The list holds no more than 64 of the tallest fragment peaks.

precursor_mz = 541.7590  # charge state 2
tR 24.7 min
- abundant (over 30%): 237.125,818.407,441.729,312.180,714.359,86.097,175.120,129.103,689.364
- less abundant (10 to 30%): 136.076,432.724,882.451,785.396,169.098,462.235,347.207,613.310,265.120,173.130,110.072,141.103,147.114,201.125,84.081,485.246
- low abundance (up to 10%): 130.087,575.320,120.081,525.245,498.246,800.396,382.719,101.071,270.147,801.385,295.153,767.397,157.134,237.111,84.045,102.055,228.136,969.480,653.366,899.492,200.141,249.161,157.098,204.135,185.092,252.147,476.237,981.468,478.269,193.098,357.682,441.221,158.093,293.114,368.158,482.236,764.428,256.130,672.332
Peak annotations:
mz,ion
175.120,y1 +R
347.207,y3 +AT
462.235,y4 +D
575.320,y5 +L
689.364,y6 +N
818.407,y7 +E
981.468,y8 +Y
265.120,b2 +TY
158.093,y1-NH3
672.332,y6-NH3
800.396,y7-H2O
801.385,y7-NH3
482.236,y8-H2O^2+
237.125,a2
200.141,internal NL-CO
228.136,internal NL
293.114,internal YE
84.045,imm. E-H2O
86.097,imm. L/I
102.055,imm. E
136.076,imm. Y
Top candidate: TYENLDATR
Estimated probability: 99%
Alternative assignments: none found
Monoisotopic mass: 1081.5040 Da; Intensity explained: 45%; Backbone bonds with an ion: 7 of 8; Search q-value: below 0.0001; Precursor neutral mass: 1081.503 Da

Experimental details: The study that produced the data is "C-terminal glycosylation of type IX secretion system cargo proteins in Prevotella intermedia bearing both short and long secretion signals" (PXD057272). Sample organism: Prevotella intermedia ATCC 25611 = DSM 20706. Sample details: strain: ATCC 25611; medium: brain-heart infusion and tryptic soy broth with hemin, vitamin K and cysteine; time: 24 h growth. Proteolysis: trypsin. What were the spectra measured on? Orbitrap Fusion Lumos.